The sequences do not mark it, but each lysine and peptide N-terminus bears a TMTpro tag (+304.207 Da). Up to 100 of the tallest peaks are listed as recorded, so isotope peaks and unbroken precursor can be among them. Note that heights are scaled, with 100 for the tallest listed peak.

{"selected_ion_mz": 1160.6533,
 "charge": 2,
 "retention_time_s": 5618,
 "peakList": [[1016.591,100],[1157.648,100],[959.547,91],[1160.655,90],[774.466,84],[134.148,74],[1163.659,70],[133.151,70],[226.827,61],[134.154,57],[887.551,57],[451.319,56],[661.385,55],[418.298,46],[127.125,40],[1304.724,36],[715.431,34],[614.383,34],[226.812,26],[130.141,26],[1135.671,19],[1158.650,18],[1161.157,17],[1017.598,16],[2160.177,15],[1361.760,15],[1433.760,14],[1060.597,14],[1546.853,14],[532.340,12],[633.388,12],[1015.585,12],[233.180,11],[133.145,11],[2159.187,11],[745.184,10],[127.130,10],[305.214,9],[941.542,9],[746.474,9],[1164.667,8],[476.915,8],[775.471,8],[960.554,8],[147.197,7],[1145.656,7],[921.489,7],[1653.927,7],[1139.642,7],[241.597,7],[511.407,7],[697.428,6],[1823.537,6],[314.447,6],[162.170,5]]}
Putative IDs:
#1 LNELLEFPTPFTYK (prob. 0.99)
Modifications: only the fixed ones
Elemental formula: C99[13C]14H172N18[15N]4O29
Calculated mass: 2319.3012 Da
Precursor error: -3.9 ppm
Share of listed intensity explained: 86%
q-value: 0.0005
Observed mass: 2319.292 Da
Fragment ions: y1 (451.319), y2 (614.383), y3 (715.431), y5 (959.547), y6 (1060.597), y7 (1157.648), y8 (1304.724), y9 (1433.760), y10 (1546.853), b1 (418.298), b2 (532.340), b3 (661.385), b4 (774.466), b5 (887.551), b6 (1016.591), b7 (1163.659), b9 (1361.760), y5-H2O (941.542), y7-H2O (1139.642), b7-H2O (1145.656), a3 (633.388), a4 (746.474), a7 (1135.671), prec²⁺ (1160.655), intact tag (305.214), tag reporter (127.125), tag reporter (127.130), tag reporter (130.141), tag reporter (133.145), tag reporter (133.151), tag reporter (134.148), tag reporter (134.154), b4 13C (775.471), y5 13C (960.554), b6 13C (1017.598), y7 13C (1158.650), prec²⁺ 13C (1161.157), b7 13C (1164.667)

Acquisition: Proteins were cut into peptides with trypsin. MS used: Orbitrap Fusion Lumos.